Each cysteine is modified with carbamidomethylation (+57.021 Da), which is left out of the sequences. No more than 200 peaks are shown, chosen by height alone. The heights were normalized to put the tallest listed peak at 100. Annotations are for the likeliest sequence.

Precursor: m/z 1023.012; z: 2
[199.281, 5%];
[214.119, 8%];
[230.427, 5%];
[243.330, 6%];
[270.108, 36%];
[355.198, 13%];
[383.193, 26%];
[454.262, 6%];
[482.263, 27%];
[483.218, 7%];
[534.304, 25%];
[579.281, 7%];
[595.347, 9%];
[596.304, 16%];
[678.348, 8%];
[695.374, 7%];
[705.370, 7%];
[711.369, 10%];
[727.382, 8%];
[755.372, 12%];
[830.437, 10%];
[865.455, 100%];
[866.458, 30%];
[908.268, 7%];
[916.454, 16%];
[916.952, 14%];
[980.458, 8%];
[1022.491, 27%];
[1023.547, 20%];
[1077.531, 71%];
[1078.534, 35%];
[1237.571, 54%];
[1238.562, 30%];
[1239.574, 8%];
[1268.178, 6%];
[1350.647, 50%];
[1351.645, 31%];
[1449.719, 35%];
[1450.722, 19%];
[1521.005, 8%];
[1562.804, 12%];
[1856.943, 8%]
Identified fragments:
y4	534.304
y7 +PAY	865.455
y9 +PD	1077.531
y10 +C	1237.571
y11 +L	1350.647
y12 +V	1449.719
y13 +I	1562.804
y16^2+ +PGD	916.454
b2 +VN	214.119
b5 +PGD	483.218
b6 +I	596.304
b7 +V	695.374
b6-17	579.281
b7-17	678.348
int. PGD	270.108
int. PGDI	383.193
int. PGDIV	482.263
int. PGDIVL	595.347
y7 M+1	866.458
y16^2+ M+1	916.952
y9 M+1	1078.534
y11 M+1	1351.645
y12 M+1	1450.722
Peptide call: VNPGDIVLCPDPAYPVYR - highly likely
Modified residues: only the fixed ones; Formula: C93H141N23O27S; Theoretical neutral mass: 2044.0088 Da; Matched intensity: 76%; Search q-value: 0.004; Measured neutral mass: 2044.009 Da; Specificity: one end was not made by the enzyme

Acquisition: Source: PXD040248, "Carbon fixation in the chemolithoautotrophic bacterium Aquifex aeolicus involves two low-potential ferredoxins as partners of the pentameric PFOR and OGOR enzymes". The material is from Aquifex aeolicus. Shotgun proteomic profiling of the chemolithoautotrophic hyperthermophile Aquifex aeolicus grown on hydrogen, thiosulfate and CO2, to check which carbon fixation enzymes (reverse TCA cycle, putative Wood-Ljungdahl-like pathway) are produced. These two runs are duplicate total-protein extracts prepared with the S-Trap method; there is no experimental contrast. Conditions of this sample: strain: VF5; material: cells; medium: SME mineral medium with H2/CO2 and thiosulfate; time: late exponential phase; extract: soluble fraction. Proteolysis was carried out with trypsin. Precursors were fragmented using HCD; instrument: Q Exactive.